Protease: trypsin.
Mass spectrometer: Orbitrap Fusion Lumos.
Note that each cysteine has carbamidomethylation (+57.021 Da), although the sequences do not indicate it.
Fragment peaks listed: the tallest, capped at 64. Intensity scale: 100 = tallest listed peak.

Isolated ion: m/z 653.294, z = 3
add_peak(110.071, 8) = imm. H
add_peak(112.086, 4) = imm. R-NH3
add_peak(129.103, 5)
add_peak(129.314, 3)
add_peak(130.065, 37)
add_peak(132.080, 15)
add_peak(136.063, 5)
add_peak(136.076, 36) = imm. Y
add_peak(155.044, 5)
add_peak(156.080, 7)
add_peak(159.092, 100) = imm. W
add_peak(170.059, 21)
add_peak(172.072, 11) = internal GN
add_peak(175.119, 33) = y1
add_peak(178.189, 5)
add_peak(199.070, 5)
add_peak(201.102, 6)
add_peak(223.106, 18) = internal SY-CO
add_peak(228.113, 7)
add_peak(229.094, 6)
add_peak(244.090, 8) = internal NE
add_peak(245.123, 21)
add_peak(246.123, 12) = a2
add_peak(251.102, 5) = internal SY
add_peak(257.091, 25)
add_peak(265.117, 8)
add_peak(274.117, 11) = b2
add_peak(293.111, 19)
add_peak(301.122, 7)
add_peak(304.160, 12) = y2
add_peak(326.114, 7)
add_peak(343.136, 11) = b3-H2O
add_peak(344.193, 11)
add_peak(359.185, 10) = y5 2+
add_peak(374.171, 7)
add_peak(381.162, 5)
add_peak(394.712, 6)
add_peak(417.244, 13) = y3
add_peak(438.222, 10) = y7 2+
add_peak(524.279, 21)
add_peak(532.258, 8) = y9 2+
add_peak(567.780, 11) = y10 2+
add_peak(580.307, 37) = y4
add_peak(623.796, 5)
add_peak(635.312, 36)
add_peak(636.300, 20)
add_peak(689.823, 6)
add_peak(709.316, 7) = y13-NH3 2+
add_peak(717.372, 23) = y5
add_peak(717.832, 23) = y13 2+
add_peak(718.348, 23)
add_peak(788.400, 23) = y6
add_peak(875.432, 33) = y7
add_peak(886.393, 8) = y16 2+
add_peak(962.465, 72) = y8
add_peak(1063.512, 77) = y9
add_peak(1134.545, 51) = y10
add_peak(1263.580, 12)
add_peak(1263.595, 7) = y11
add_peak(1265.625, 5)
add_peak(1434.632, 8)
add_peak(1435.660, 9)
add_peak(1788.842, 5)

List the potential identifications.
1) WSSYGNEATSSAHYIER | 0.99

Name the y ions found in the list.
y1, y2, y3, y4, y5, y6, y7, y8, y9, y10, y11, y13 and y16.

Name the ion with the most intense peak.
Ion imm. W is the peak at m/z 159.092: the immonium ion of tryptophan.